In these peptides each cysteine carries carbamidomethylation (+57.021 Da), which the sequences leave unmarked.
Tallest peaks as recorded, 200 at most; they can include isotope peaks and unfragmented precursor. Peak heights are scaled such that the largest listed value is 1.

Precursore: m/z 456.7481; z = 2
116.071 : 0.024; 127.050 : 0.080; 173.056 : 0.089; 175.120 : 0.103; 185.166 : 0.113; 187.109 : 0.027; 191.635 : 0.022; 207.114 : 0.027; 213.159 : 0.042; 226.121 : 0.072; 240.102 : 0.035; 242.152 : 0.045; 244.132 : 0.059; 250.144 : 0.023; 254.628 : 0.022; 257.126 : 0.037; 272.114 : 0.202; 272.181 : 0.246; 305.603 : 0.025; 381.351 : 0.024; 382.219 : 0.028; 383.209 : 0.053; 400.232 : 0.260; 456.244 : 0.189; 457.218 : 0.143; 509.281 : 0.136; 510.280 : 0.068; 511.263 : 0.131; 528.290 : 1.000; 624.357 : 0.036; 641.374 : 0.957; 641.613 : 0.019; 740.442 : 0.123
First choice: GDVLQQPR, very high
Mods: none | Formula: C38H65N13O13 | Error: -0.9 ppm | Intensity explained: 76% | Cleavages seen: 5 of 7 | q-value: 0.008 | Protein match: Neutral ceramidase (PA0845, Q9I596) | Taxon: Pseudomonas aeruginosa | Measured neutral mass: 911.482 Da | Peptide ends: one end was not made by the enzyme | Residues whose order the peaks leave open: G1-D2, Q6-P7
Assigned peaks: 173.056 b2; 175.120 y1; 185.166 int(VL-CO); 213.159 int(VL); 226.121 int(QP); 242.152 int(LQ); 244.132 a3; 257.126 int(QQ); 382.219 y3-H2O; 383.209 y3-NH3; 400.232 y3; 456.244 int(DVLQ); 510.280 y4-H2O; 511.263 y4-NH3; 528.290 y4; 641.374 y5; 740.442 y6

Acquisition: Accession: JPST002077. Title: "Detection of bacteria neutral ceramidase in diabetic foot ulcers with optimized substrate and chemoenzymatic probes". Organism: Pseudomonas aeruginosa PAO1. Sample conditions: strain: PAO1. Enzyme used for proteolysis: trypsin.